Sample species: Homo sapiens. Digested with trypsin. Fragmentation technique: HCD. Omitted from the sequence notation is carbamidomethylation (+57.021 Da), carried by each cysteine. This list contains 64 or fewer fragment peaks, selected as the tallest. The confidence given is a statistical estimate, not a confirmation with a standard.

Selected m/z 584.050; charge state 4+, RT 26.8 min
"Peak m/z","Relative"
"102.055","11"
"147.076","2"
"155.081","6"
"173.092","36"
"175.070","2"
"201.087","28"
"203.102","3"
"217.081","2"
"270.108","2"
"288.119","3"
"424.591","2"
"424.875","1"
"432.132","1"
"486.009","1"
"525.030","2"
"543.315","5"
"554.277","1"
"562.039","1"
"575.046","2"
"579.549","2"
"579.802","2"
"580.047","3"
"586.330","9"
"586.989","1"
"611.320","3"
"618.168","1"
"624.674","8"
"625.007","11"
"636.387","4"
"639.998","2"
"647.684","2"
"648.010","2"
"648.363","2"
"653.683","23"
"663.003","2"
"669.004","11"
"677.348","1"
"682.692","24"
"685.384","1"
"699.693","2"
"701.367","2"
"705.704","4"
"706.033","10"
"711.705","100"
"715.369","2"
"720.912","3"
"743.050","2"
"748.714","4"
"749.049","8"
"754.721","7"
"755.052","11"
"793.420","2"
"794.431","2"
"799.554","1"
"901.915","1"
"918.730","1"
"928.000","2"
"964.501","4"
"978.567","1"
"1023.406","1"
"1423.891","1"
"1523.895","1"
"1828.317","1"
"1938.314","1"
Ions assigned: 102.06: imm E; 147.08: SS-CO internal; 173.09: a2; 175.07: SS internal; 201.09: b2; 217.08: ES internal; 270.11: b3-H2O; 288.12: b3; 424.59: y12+++; 543.32: y16+++; 579.55: precursor-H2O++++; 579.80: precursor-H2O++++ isotope; 586.33: y17+++; 624.67: y18+++; 625.01: y18+++ isotope; 636.39: y12++; 653.68: y19+++; 682.69: y20+++; 685.38: y13-NH3++; 711.71: y21+++; 720.91: y14-NH3++; 754.72: y22+++; 755.05: y22+++ isotope; 928.00: y18-NH3++
Ranked matches: {"AESSSDEAVADTSRRVGGALARK": "90%"}
Bonds covered: 8 of 22
From protein: Laminin subunit alpha-4 (LAMA4, Q16363)
Location: 683-705
Species: Homo sapiens
Neutral mass: 2332.171 Da
Stretches of unproven order: A8-D11, T12-K23